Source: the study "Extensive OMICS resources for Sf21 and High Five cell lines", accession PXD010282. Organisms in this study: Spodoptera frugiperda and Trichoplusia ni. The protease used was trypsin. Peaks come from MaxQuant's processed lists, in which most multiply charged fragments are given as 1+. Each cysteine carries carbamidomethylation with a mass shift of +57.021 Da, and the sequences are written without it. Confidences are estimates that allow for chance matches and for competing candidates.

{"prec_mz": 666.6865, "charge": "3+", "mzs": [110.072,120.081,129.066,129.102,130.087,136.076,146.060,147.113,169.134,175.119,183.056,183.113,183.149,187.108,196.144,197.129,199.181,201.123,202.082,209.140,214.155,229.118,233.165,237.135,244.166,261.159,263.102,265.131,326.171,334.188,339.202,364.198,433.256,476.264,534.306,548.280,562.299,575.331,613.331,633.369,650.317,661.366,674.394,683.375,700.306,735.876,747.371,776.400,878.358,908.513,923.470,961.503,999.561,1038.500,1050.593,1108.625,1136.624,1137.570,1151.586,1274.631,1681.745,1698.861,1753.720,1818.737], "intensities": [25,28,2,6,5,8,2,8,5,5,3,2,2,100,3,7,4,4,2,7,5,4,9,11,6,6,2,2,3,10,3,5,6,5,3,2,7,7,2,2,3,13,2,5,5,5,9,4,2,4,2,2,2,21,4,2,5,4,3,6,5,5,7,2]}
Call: IDPVHVPQIHVSNFDLPA, probability 0.90
Formula: C92H140N24O26
Theoretical neutral mass: 1997.0371 Da
Explained intensity: 60%
Bonds covered: 8 of 17
Residues whose order the peaks leave open: I1-D2, V4-H5, P7-I9, V11-D15, P17-A18
Annotated peaks:
- immonium H, 110.072
- immonium F, 120.081
- internal PV-CO, 169.134
- y2, 187.108
- internal PV, 197.129
- a2, 201.123
- internal SN, 202.082
- internal VH-CO, 209.140
- b2, 229.118
- internal VH, 237.135
- internal FD, 263.102
- b3, 326.171
- internal PVH, 334.188
- internal PQI, 339.202
- internal PVHV, 433.256
- internal PQIH, 476.264
- a5, 534.306
- y10-NH3++, 548.280
- b5, 562.299
- internal PQIHV, 575.331
- a6, 633.369
- b6, 661.366
- b9, 999.561
- a10, 1108.625
- b10, 1136.624
- b15, 1698.861